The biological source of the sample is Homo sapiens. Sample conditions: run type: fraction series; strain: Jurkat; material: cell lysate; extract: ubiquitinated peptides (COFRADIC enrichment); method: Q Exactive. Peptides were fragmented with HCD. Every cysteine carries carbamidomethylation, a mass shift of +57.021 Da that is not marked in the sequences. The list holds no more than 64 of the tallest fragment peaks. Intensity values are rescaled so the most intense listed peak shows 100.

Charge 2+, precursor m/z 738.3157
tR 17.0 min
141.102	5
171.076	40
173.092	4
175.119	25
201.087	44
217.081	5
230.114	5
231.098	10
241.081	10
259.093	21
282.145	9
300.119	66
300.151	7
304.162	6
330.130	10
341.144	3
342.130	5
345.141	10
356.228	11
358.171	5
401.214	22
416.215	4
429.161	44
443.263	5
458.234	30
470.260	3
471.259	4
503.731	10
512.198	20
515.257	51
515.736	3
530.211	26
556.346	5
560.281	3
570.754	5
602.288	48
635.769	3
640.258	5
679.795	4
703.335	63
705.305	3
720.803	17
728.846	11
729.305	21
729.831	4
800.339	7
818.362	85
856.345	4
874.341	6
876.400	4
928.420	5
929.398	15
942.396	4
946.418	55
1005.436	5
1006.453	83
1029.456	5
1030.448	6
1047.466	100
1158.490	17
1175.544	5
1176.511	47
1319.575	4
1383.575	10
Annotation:
mz,ion
1047.466,y10
818.362,y8
300.119,b3
703.335,y7
946.418,y9
515.257,y5
602.288,y6
1176.511,y11
201.087,internal AE
429.161,b4
171.076,b2
458.234,y4
530.211,b5
175.119,y1
401.214,y3
729.305,precursor-H2O²⁺
259.093,internal EE
512.198,b5-H2O
1158.490,y11-H2O
929.398,y9-NH3
241.081,internal EE-H2O
231.098,internal ET
345.141,internal TQD
330.130,internal AEE
304.162,y2
1030.448,y10-NH3
874.341,b8
217.081,internal DT
230.114,internal TQ
1029.456,y10-H2O
640.258,b6-H2O
679.795,y13-H2O²⁺
173.092,internal AE-CO
341.144,internal GGPE
Proposed sequence: (+42.01)-GAEETQDTSGGPER
Match probability: 0.99
Molecular formula: C57H90N18O28
Mass error: -0.2 ppm
Protein's organism: Homo sapiens
Measured neutral mass: 1474.617 Da
Order not shown by the fragments: G1-A2